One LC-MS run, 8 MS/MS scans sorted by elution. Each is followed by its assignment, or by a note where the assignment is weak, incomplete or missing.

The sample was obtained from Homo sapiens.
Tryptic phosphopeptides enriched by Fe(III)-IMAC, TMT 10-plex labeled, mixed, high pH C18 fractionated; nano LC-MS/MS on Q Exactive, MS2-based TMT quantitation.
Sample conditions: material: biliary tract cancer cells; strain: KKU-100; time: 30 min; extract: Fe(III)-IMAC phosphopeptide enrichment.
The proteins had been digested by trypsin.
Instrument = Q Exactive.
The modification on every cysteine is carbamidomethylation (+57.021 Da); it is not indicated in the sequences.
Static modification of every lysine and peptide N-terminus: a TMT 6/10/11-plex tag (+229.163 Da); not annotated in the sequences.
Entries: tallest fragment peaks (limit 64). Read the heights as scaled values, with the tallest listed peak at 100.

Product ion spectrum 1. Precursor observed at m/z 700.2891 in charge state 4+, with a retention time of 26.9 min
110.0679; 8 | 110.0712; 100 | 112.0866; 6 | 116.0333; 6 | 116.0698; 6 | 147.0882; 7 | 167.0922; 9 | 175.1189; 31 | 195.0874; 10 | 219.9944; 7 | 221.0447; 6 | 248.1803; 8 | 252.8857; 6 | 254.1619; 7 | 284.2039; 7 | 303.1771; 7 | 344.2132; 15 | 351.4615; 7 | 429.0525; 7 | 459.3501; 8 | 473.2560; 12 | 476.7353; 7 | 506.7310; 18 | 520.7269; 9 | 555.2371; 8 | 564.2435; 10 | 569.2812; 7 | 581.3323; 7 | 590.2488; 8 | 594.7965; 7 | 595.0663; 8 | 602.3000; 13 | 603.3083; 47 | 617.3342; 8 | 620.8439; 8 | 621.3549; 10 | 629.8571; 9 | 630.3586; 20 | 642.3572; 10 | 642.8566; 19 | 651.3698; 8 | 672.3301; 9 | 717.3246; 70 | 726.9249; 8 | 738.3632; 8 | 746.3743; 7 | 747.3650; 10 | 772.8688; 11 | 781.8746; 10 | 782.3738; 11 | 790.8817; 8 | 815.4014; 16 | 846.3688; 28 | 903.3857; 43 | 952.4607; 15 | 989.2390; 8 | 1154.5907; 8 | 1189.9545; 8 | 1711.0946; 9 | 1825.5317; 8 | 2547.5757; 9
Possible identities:
  NEEDEGHSNSS[+79.9663]PRHS[+79.9663]EAATAQR [0.55]
  NEEDEGHS[+79.9663]NSSPRHS[+79.9663]EAATAQR [0.40]
Observed mass: 2797.127 Da
Fragment assignments, assuming the first: 110.07: imm. H, 112.09: imm. R-NH3, 167.09: GH-CO internal, 175.12: y1, 195.09: GH internal, 254.16: PR internal, 303.18: y2, 344.21: b1, 473.26: b2, 476.74: y9-H3PO4++, 520.73: b7++, 555.24: b8-H2O++, 564.24: b8++, 602.30: b3, 603.31: y11-H3PO4++, 617.33: y6, 717.32: b4, 746.37: y7, 815.40: y8-H3PO4, 846.37: b5, 903.39: b6, 952.46: y9-H3PO4

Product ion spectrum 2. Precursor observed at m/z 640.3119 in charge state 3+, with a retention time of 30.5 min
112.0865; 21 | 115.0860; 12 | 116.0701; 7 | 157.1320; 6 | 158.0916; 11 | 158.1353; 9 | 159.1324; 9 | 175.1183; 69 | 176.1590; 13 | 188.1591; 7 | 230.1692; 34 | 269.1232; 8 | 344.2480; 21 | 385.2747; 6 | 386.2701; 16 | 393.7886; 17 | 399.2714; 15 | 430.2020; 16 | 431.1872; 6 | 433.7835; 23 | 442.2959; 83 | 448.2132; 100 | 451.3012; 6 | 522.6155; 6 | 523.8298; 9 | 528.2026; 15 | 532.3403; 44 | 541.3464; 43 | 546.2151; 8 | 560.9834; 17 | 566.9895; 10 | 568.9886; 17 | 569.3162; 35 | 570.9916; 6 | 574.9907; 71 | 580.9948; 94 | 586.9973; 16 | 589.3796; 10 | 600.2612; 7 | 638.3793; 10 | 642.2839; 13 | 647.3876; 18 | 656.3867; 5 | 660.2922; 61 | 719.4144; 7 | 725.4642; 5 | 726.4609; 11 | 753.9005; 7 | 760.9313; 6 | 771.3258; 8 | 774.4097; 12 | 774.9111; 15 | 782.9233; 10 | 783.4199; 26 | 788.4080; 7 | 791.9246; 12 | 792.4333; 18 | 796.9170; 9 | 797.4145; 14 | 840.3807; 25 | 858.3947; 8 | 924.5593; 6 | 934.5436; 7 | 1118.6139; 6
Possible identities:
  RAKS[+79.9663]PT[+79.9663]PDGSER [0.90]
Calculated monoisotopic mass: 1917.9117 Da
Precursor mass error: +1.2 ppm
Backbone bonds with an ion: 4 of 11
Observed mass: 1917.914 Da
Fragment assignments: 112.09: imm. R-NH3, 158.09: y1-NH3, 175.12: y1, 230.17: cleaved tag, 386.27: b1, 399.27: b3-NH3++, 430.20: y4-H2O, 431.19: y4-NH3, 442.30: b4-H3PO4++, 448.21: y4, 546.22: y5-NH3, 642.28: y6-H2O, 660.29: y6, 840.38: y8-H3PO4

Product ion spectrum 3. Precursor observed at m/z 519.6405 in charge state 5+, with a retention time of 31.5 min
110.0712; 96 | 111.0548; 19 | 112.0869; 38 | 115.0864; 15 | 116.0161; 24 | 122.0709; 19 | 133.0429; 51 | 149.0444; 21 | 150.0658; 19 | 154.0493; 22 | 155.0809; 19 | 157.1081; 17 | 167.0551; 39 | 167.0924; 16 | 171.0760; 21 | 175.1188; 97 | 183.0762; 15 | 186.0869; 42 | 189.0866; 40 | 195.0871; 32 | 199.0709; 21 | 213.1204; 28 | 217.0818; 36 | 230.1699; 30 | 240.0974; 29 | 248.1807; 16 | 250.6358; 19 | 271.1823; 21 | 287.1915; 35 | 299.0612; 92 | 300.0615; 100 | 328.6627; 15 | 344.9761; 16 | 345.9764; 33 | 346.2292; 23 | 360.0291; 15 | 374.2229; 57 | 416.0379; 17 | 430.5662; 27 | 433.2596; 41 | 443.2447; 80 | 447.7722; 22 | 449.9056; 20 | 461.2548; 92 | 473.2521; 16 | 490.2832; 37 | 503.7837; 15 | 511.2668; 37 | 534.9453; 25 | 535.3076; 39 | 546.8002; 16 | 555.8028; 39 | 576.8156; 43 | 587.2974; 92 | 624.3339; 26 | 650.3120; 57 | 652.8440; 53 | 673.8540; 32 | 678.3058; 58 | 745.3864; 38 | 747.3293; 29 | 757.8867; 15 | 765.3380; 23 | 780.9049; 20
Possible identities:
  GSSGCSEAGGAGHEEGRAS[+79.9663]PLRR [0.90]
Calculated monoisotopic mass: 2593.1656 Da
Precursor mass error: +0.2 ppm
Backbone bonds with an ion: 7 of 22
Observed mass: 2593.166 Da
Fragment assignments: 110.07: imm. H, 112.09: imm. R-NH3, 133.04: imm. C(cam), 157.11: y1-H2O, 175.12: y1, 186.09: AGG internal, 230.17: cleaved tag, 271.18: y4++, 287.19: b1, 346.23: a2, 374.22: b2, 433.26: a3, 443.24: b3-H2O, 447.77: y8-H3PO4++, 461.25: b3, 576.82: y10-H3PO4++, 650.31: a5, 673.85: y12-H3PO4++, 678.31: b5, 747.33: b6-H2O, 765.34: b6

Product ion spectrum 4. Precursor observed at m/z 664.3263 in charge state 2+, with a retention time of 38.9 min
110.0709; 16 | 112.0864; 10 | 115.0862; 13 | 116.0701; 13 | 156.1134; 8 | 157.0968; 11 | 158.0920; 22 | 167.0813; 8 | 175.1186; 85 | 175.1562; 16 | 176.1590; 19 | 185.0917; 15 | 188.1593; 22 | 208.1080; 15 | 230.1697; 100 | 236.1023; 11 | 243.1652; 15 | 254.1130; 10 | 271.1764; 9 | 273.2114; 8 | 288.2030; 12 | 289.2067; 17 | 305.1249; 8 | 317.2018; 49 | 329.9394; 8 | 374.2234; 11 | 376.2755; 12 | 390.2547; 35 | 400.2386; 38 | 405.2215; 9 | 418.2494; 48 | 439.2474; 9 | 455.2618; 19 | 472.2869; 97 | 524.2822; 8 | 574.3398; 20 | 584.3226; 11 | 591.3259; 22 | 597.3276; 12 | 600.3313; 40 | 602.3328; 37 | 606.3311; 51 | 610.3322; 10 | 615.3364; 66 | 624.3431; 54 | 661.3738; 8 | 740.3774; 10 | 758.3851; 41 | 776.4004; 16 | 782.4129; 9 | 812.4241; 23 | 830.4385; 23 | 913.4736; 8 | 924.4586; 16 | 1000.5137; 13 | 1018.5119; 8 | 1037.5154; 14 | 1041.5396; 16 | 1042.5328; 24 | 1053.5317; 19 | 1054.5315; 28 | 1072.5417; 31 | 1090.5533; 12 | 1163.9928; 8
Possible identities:
  STPSSS[+79.9663]PSLR [0.90]
  STPSS[+79.9663]SPSLR [0.05]
Calculated monoisotopic mass: 1326.6384 Da
Precursor mass error: -0.2 ppm
Backbone bonds with an ion: 6 of 9
Observed mass: 1326.638 Da
Fragment assignments, assuming the first: 112.09: imm. R-NH3, 157.10: PS-CO internal, 158.09: y1-NH3, 167.08: PS-H2O internal, 175.12: y1, 185.09: PS internal, 230.17: cleaved tag, 271.18: y2-NH3, 288.20: y2, 289.21: a1, 317.20: b1, 390.25: a2, 400.24: b2-H2O, 418.25: b2, 455.26: y4-NH3, 472.29: y4, 574.34: a4, 584.32: b4-H2O, 602.33: b4, 615.34: precursor-H3PO4++, 758.39: b6-H3PO4, 812.42: y8-H3PO4, 913.47: y9-H3PO4

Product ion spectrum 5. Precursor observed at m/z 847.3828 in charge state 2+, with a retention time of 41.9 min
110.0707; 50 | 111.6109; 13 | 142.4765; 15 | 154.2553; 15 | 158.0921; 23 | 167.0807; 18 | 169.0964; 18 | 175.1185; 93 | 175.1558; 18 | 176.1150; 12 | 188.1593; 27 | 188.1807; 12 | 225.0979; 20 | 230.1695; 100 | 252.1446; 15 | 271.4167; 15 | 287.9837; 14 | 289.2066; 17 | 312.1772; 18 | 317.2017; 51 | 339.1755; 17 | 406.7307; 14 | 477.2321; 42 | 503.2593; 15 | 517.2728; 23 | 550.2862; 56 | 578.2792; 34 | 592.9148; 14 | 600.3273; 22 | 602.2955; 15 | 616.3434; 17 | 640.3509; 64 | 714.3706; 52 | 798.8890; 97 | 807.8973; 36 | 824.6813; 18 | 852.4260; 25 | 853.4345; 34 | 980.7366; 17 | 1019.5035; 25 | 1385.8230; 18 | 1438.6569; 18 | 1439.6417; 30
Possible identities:
  SCTPS[+79.9663]PDQISHR [0.99]
Calculated monoisotopic mass: 1692.7494 Da
Precursor mass error: +1.0 ppm
Backbone bonds with an ion: 7 of 11
Observed mass: 1692.751 Da
Fragment assignments: 110.07: imm. H, 158.09: y1-NH3, 175.12: y1, 230.17: cleaved tag, 289.21: a1, 312.18: y2, 317.20: b1, 477.23: b2, 550.29: a3, 578.28: b3, 640.35: y5, 852.43: y7

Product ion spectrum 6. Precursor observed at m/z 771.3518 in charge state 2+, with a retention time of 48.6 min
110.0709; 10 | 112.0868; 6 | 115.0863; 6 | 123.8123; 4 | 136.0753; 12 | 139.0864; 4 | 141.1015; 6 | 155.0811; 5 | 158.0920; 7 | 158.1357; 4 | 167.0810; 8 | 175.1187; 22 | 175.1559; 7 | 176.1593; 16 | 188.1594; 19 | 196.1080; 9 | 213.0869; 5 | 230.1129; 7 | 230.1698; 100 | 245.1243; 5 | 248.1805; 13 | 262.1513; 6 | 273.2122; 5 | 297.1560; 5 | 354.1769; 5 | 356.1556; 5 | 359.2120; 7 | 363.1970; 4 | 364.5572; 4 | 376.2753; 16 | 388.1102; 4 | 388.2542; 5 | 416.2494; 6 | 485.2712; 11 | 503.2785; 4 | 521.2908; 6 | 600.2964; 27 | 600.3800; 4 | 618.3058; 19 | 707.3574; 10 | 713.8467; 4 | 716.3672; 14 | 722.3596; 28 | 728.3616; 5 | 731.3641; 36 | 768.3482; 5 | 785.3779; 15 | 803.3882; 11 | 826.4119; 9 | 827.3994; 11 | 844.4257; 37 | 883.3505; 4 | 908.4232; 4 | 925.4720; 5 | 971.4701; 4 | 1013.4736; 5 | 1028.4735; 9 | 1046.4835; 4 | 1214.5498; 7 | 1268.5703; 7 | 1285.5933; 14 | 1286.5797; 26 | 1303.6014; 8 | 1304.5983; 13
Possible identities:
  WS[+79.9663]DQGPAQTSR [0.99]
Calculated monoisotopic mass: 1540.6874 Da
Precursor mass error: +1.1 ppm
Backbone bonds with an ion: 7 of 10
Observed mass: 1540.689 Da
Fragment assignments: 112.09: imm. R-NH3, 158.09: y1-NH3, 175.12: y1, 230.17: cleaved tag, 245.12: y2-NH3, 262.15: y2, 297.16: PAQ internal, 354.18: QGPA internal, 363.20: y3, 388.25: a1, 416.25: b1, 485.27: b2-H3PO4, 600.30: b3-H3PO4, 716.37: y7, 722.36: precursor-H3PO4++, 728.36: b4-H3PO4, 785.38: b5-H3PO4, 826.41: y8-H2O, 827.40: y8-NH3, 844.43: y8, 883.35: b5, 1028.47: y10-H3PO4

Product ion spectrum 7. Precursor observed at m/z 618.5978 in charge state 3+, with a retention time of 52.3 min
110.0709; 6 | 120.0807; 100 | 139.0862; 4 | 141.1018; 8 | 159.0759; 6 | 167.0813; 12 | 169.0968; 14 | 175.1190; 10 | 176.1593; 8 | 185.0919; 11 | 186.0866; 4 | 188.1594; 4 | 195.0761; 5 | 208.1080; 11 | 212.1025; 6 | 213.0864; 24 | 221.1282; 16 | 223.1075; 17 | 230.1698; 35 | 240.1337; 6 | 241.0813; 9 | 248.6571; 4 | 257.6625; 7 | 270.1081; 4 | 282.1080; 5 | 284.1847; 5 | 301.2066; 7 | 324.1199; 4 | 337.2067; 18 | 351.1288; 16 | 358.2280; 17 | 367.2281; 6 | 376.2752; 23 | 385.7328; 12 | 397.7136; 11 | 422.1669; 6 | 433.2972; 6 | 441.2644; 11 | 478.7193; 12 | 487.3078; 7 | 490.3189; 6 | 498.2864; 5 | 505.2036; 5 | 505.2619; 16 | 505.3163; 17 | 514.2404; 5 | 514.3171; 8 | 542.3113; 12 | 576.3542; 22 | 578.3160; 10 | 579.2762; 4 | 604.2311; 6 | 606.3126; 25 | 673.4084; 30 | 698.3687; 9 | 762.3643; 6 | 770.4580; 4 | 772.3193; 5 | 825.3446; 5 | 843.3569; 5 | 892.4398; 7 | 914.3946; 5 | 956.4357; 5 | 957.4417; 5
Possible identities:
  AGM[+15.9949]TSS[+79.9663]PDATTGQTFG [0.60]
  AGM[+15.9949]TS[+79.9663]SPDATTGQTFG [0.25]
Observed mass: 1852.772 Da
Fragment assignments, assuming the first: 120.08: imm. F, 223.11: y2, 230.17: cleaved tag, 301.21: b1, 358.23: b2, 441.26: b3-CH4SO, 505.26: b3, 542.31: b4-CH4SO, 578.32: a4, 606.31: b4, 762.36: b6-H3PO4

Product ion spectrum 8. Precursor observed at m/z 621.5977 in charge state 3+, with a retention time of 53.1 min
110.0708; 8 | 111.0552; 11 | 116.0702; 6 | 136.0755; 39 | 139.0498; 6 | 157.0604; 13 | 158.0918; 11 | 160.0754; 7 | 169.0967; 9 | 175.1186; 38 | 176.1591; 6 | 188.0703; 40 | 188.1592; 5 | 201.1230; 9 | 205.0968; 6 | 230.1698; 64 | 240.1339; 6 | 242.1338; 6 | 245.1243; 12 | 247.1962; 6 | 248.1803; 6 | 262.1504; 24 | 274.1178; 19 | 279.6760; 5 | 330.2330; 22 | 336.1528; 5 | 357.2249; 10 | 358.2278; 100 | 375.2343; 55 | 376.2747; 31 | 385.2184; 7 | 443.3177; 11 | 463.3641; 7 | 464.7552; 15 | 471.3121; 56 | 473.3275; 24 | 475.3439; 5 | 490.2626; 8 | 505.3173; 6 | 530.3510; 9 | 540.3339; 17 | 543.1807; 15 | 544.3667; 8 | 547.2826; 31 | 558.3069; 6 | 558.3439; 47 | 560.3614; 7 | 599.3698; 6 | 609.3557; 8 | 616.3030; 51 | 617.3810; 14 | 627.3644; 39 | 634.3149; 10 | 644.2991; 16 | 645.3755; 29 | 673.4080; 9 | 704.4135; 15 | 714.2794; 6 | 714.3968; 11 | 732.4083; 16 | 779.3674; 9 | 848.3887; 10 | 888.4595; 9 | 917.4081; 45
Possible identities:
  QLSSSSS[+79.9663]YS[+79.9663]GDISR [0.55]
  QLSSSS[+79.9663]SYS[+79.9663]GDISR [0.40]
Observed mass: 1861.771 Da
Fragment assignments, assuming the first: 136.08: imm. Y, 158.09: y1-NH3, 175.12: y1, 201.12: LS internal, 230.17: cleaved tag, 245.12: y2-NH3, 262.15: y2, 330.23: a1, 357.22: y3-H2O, 358.23: b1, 375.23: y3, 443.32: a2, 471.31: b2, 490.26: y4, 530.35: a3, 540.33: b3-H2O, 547.28: y5, 558.34: b3, 616.30: y6-H3PO4, 617.38: a4, 627.36: b4-H2O, 645.38: b4, 704.41: a5, 714.28: y6, 714.40: b5-H2O, 732.41: b5, 779.37: y7-H3PO4, 888.46: b7-H3PO4